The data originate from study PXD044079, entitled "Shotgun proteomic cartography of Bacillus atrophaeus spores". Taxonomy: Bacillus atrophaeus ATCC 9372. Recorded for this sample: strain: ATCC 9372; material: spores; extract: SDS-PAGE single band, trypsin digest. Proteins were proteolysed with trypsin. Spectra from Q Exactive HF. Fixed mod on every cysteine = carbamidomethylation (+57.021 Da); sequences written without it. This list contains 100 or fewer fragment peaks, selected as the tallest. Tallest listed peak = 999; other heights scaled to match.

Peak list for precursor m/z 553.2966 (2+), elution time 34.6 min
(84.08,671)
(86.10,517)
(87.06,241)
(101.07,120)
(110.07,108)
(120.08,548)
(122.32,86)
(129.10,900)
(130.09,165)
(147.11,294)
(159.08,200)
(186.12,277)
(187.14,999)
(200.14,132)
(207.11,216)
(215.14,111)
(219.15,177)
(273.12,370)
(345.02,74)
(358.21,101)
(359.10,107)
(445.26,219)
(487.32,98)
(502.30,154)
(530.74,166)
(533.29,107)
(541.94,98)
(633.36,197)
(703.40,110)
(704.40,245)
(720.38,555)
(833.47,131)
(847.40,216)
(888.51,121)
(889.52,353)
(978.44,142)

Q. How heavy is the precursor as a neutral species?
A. 1104.579 Da, calculated as (m/z − 1.00728) × 2.

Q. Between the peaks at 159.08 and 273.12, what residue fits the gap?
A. The gap comes to 114.04. The residue that fits is asparagine (N), residue mass 114.04.

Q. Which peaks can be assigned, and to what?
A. 147.11 (y1) | 633.36 (y6) | 720.38 (y7) | 833.47 (y8) | 159.08 (b2) | 273.12 (b3) | 129.10 (y1-18) | 130.09 (y1-17) | 358.21 (y3-18) | 84.08 (Imm-K-17) | 86.10 (Imm-L/I) | 87.06 (Imm-N) | 101.07 (Imm-Q)

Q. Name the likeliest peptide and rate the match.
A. TGNISSLGTQK (prob. 99%)

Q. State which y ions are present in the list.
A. y1, y6, y7 and y8.

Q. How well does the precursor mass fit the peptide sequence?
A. Calculation gives m/z 553.2960, hence an error of +1.0 ppm.

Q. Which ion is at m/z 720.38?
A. m/z 720.38 represents y7, namely the last 7 residues (SSLGTQK), charge 1+.